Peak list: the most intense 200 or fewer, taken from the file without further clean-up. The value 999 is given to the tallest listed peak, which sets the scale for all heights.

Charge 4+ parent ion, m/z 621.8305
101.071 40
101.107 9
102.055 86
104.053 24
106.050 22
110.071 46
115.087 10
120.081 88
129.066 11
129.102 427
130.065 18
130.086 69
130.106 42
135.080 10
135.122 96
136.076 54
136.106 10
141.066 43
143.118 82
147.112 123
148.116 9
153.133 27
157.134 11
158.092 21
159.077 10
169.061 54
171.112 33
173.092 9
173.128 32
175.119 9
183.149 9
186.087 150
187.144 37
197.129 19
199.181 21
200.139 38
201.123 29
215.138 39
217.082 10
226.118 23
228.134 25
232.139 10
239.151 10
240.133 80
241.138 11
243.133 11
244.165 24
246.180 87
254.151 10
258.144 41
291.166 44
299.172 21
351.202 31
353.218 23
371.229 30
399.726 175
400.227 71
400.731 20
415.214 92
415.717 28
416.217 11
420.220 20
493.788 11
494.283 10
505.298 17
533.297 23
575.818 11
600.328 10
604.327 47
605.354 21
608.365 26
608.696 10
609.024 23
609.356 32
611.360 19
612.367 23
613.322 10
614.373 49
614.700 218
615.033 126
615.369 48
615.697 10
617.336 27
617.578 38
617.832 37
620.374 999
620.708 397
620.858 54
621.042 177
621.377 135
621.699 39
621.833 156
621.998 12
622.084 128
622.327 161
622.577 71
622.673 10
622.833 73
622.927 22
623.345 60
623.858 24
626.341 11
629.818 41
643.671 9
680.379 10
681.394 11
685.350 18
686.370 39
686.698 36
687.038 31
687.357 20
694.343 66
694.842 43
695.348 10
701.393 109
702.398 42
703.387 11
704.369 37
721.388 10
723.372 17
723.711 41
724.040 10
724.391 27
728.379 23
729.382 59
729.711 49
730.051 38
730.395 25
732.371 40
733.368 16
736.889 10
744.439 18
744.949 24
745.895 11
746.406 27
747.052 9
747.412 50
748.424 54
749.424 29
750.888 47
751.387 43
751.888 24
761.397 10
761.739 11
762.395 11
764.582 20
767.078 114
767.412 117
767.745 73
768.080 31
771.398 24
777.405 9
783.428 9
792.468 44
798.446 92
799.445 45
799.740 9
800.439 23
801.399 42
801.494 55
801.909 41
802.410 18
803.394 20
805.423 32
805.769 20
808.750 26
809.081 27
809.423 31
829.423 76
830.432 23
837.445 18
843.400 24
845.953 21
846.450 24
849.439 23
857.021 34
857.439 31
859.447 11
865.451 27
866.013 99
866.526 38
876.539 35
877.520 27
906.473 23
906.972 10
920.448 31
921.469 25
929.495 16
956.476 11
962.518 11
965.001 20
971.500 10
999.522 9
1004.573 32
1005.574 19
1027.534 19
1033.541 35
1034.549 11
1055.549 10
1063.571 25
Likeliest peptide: ANLEKAKQTLENERGELANEVK
Estimated confidence: 99%
Modified residues: none | Elemental formula: C104H178N32O38 | Theoretical neutral mass: 2483.2980 Da | Mass error: -2.0 ppm | Backbone bonds with an ion: 14 of 21 | Neutral mass: 2483.293 Da | Residues the ladder does not order: A1-N2, K7-Q8, N12-R14, G15-E16, L17-N19
Peak identities: 147.112 [y1], 246.180 [y2], 859.447 [y8], 629.818 [y11^2], 420.220 [y11^3], 694.343 [y12^2], 750.888 [y13^2], 801.399 [y14^2], 929.495 [y16^2], 965.001 [y17^2], 643.671 [y17^3], 686.370 [y18^3], 729.382 [y19^3], 767.078 [y20^3], 186.087 [b2], 299.172 [b3], 906.473 [b16^2], 1055.549 [b19^2], 747.052 [b20^3], 129.102 [y1-18], 130.086 [y1-17], 169.061 [b2-17], 158.092 [a2], 617.336 [p-18^4], 617.578 [p-17^4], 621.833 [p^4], 353.218 [internal-LEK-18], 371.229 [internal-LEK], 101.071 [immonium Q], 101.107 [immonium K], 102.055 [immonium E], 130.106 [y1-18+i], 148.116 [y1+i], 617.832 [p-17^4+i], 622.084 [p^4+i], 686.698 [y18^3+i], 687.038 [y18^3+2i], 694.842 [y12^2+i], 695.348 [y12^2+2i], 729.711 [y19^3+i], 730.051 [y19^3+2i], 751.387 [y13^2+i], 751.888 [y13^2+2i], 767.412 [y20^3+i], 767.745 [y20^3+2i], 768.080 [y20^3+3i], 906.972 [b16^2+i]

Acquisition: Material from Homo sapiens was analysed. Proteomic profiling of the brain-metastatic breast cancer cell line 231-BR, looking for biomarkers and therapeutic targets of brain metastasis. The runs appear to be fractions or samples (S1-S4) with replicate injections. Protease used: trypsin. The data were collected using HCD fragmentation.